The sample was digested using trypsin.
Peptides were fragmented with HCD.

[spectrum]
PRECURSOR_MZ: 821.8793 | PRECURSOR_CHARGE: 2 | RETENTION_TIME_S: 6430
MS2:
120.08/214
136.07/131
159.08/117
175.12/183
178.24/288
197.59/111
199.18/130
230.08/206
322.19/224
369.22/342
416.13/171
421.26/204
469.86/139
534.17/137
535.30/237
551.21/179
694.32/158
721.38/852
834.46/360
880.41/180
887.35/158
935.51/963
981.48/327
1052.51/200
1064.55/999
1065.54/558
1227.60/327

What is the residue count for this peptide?
13 amino acid residues.

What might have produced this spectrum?
- GENDYETLWNVFR (prob. 99%)

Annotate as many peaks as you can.
120.08 immonium F, 136.07 immonium Y, 159.08 a2, 175.12 y1, 230.08 internal-ND, 322.19 y2, 416.13 b4, 421.26 y3, 535.30 y4, 721.38 y5, 834.46 y6, 935.51 y7, 1064.55 y8, 1227.60 y9

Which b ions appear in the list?
b4.

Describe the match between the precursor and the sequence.
+1.0 ppm, based on a calculated m/z of 821.8784.

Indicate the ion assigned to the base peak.
For m/z 1064.55, the assignment is y8: the last 8 residues (ETLWNVFR), charge 1+.

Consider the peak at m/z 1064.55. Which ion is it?
m/z: 1064.55 | Ion: y8 | Description: the last 8 residues (ETLWNVFR), charge 1+